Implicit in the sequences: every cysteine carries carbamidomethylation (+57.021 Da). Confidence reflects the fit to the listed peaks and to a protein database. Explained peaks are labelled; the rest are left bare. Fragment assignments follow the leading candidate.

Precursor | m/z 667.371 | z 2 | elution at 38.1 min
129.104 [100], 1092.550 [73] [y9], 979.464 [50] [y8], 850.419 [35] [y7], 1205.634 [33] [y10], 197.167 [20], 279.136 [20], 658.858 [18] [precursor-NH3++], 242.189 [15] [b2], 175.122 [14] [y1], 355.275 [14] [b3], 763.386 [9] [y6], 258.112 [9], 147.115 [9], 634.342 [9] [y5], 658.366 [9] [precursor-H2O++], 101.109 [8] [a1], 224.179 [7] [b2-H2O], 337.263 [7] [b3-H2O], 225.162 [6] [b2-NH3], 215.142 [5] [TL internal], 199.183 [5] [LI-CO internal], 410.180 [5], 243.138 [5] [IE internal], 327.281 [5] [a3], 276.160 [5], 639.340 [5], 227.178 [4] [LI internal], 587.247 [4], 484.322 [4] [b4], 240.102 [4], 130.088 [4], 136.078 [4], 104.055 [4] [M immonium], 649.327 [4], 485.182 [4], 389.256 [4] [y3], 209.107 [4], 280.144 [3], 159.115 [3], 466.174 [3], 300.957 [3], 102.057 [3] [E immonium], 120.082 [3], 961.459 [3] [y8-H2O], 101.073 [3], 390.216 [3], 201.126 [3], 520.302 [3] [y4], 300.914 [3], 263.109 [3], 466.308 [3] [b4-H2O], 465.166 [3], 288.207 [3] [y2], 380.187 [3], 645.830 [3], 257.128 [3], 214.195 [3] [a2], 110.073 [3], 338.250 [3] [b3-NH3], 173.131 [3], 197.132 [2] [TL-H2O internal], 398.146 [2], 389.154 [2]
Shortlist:
1) KLIESENMTLR (99%)
Calculated mass: 1332.7071 Da
Matched intensity: 59%
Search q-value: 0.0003
Source protein: Uncharacterized protein (CKN69_11470, A0A2R8A1N8)
Residues: 420-430
Protein's organism: Carnobacterium divergens
Measured neutral mass: 1332.727 Da

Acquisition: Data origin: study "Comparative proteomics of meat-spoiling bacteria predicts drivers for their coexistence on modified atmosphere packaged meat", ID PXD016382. Experimental condition: material: bacterial cells; medium: meat simulation medium; time: exponential growth phase. Proteins were proteolysed with trypsin. Mass spectrometer: Q Exactive HF-X. Fragmentation method: HCD.